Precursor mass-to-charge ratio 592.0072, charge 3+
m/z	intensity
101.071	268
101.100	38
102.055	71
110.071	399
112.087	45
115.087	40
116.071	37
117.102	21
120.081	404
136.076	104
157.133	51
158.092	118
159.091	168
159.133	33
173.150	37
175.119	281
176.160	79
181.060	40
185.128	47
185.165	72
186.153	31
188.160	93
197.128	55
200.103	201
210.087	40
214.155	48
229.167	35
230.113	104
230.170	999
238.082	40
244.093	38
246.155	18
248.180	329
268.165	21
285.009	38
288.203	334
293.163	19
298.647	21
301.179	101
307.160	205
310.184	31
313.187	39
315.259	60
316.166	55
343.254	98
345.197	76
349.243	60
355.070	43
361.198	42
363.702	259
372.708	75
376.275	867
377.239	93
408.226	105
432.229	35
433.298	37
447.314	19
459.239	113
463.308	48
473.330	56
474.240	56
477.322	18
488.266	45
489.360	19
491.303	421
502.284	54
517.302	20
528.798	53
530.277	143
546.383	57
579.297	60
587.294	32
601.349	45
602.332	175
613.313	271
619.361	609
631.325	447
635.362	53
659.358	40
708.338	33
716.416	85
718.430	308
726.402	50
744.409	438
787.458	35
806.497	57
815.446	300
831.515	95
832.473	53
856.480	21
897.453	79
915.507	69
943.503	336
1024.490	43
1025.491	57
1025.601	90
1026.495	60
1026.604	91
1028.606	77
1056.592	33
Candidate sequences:
* [+229.1629]-DNATLAQLVQDK[+229.1629] (0.99)
Calculated mass: 1773.0038 Da
Error: -2.3 ppm
Share of listed intensity explained: 52%
Bond coverage: 11 of 11
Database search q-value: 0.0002
Taxon: Oreochromis niloticus
Peaks accounted for:
101.071 → immonium Q
230.170 → tag ion
246.155 → y2^2+
301.179 → y3-H2O^2+
310.184 → y3^2+
313.187 → internal LAQ
345.197 → b1
376.275 → y1
459.239 → b2
491.303 → y2
502.284 → a3
530.277 → b3
601.349 → y3-H2O
602.332 → y3-NH3
613.313 → b4-H2O
619.361 → y3
631.325 → b4
716.416 → a5
718.430 → y4
726.402 → b5-H2O
744.409 → b5
815.446 → b6
831.515 → y5
915.507 → a7
943.503 → b7
1056.592 → b8

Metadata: Organism: Oreochromis niloticus niloticus. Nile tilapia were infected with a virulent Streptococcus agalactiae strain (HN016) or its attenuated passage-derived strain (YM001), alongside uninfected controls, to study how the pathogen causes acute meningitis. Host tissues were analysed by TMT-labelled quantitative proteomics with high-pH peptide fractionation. Conditions of this sample: fraction: 10. Digest: trypsin. Spectra were recorded on Q Exactive using HCD fragmentation.